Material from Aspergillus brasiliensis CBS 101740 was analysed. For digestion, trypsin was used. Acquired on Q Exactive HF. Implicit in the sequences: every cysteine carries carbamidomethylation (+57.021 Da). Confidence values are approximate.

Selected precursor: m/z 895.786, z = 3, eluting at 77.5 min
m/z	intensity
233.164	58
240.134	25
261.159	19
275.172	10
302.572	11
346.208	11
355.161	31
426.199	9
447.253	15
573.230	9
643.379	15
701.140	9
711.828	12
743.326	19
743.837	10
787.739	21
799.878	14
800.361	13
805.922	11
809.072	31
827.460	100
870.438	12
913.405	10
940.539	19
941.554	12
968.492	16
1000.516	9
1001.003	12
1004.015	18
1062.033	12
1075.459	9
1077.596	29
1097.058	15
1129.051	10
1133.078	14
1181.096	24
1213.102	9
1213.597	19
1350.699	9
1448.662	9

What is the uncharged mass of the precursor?
From (m/z − 1.00728) × 3 we get 2684.336 Da.

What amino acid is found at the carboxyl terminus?
It is lysine (K).

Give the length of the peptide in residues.
24 residues long.

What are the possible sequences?
FLPAADAM[+15.9949]LEM[+15.9949]ICIHLPSPVTAQK 99%

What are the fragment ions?
y2 275.172, y3 346.208, y4 447.253, y6 643.379, y8 827.460, y9 940.539, y10 1077.596, y12 1350.699, y14^2 805.922, y15^2 870.438, y17^2 1000.516, y20^2 1129.051, y22^2 1213.102, y22^3 809.072, b2 261.159, y20-CH4SO^2 1097.058, y22-CH4SO^2 1181.096, a2 233.164, internal PAA 240.134, internal PAAD 355.161, internal PAADA 426.199, internal PAADAM[+15.9949] 573.230, y22^2+i 1213.597